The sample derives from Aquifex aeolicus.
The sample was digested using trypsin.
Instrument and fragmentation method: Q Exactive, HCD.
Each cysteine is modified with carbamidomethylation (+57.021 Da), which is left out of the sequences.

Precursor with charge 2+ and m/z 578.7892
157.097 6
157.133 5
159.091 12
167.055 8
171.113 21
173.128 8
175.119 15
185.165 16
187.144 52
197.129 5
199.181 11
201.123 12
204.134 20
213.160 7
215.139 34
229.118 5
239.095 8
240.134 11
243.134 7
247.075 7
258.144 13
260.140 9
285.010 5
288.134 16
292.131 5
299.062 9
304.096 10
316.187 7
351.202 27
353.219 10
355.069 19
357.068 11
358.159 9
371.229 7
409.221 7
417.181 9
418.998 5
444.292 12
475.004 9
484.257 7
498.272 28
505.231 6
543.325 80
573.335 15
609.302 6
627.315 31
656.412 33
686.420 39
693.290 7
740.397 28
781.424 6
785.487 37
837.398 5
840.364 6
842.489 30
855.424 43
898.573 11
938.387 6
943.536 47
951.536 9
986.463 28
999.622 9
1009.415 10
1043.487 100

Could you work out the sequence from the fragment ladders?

Precursor m/z 578.7892 at 2+ works out to 1155.564 Da neutral mass.

y series, reading in from the C-terminus, initial value water plus a proton (19.018):
y2 204.134: +185.116 = a gap, perhaps G + K
y3 351.202: +147.068 = F
y4 498.272: +147.070 = F
y5 627.315: +129.043 = E
y6 740.397: +113.082 = L/I
y7 855.424: +115.027 = D
y8 986.463: +131.039 = M
y9 1043.487: +57.024 = G
MH+ exceeds the last y ion by 113.08, corresponding to L/I

b ions read from the N-terminal end; the starting point is a proton (1.007):
b2 171.113: +170.106 = a gap, perhaps A + V, or G + L/I
b4 417.181: +246.068 = a gap, perhaps D + M

These singly charged ions give only part of the sequence: LGMDLEFF{185.116}. I and L are not distinguished.

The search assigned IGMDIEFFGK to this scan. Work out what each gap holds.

Gap 185.116 -> GK (185.116)
Its calculated mass is 1155.563 Da, and the precursor gives 1155.564.

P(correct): 99%
Assigned peaks: {"y2": 204.134, "y3": 351.202, "y4": 498.272, "y5": 627.315, "y6": 740.397, "y7": 855.424, "y8": 986.463, "y9": 1043.487, "b2": 171.113, "b4": 417.181, "y5-18": 609.302, "internal GMD": 304.096, "internal DIE": 358.159, "internal DIEF": 505.231}